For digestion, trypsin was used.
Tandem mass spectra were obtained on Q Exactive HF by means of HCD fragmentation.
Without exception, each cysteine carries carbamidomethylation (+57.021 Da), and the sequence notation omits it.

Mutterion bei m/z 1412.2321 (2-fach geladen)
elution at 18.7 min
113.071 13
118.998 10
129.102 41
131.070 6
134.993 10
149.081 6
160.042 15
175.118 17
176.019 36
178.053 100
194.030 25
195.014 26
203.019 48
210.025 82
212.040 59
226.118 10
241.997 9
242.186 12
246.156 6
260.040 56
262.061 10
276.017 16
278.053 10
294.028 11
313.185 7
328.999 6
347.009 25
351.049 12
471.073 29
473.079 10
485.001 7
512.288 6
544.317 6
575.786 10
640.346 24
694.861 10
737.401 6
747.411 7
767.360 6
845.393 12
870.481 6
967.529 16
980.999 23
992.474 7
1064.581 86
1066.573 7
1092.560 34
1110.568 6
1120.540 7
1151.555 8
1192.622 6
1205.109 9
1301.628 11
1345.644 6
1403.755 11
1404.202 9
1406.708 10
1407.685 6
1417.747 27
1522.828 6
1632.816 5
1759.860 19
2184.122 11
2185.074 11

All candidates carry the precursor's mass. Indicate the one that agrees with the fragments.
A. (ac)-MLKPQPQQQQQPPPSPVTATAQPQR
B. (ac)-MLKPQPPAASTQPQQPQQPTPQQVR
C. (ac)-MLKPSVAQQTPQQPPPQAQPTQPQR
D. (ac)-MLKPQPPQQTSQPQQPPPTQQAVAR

D

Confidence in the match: near certain, 98%
Labelled peaks: 175.118 = y1; 246.156 = y2; 512.288 = b4; 544.317 = y5; 640.346 = b5; 694.861 = b12-H2O++; 737.401 = b6; 870.481 = y8; 967.529 = y9; 1064.581 = y10; 1092.560 = y20++; 1192.622 = y11; 1205.109 = y22++; 1406.708 = b12; 1417.747 = y13; 1632.816 = y15; 1759.860 = b15; 2184.122 = y20